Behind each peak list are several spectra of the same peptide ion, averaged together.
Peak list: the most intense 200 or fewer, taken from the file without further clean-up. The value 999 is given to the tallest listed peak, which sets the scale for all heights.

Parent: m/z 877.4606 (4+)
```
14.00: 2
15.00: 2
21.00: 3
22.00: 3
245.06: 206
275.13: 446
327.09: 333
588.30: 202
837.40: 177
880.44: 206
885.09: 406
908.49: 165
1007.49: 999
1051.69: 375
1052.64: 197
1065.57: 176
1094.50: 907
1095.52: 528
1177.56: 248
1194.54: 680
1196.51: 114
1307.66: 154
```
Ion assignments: 275.13 (y3 +AGK) | 588.30 (y6 +EAI) | 1007.49 (y10) | 1094.50 (y11 +S) | 1065.57 (b9) | 1194.54 (b10 +E) | 885.09 (b16²⁺) | 1051.69 (b19²⁺ +YVA) | 327.09 (b3-H2O) | 1177.56 (b10-NH3) | 1095.52 (y11 13C)
Call: ENTLPLHLFEPSLGGYYVAVLVSGAYQEAIAGK - probable
Modified residues: none; Formula: C163H248N38O48; Calculated mass: 3505.8133 Da; Cleavages seen: 8 of 32; Order not shown by the fragments: E1-F9, P11-Y16, Y17-A19, V20-V22, G24-Q27, E28-I30, A31-K33

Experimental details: Sample species: Zea mays. Fragmented by HCD. The fragment scans are low resolution (about ±0.5 m/z).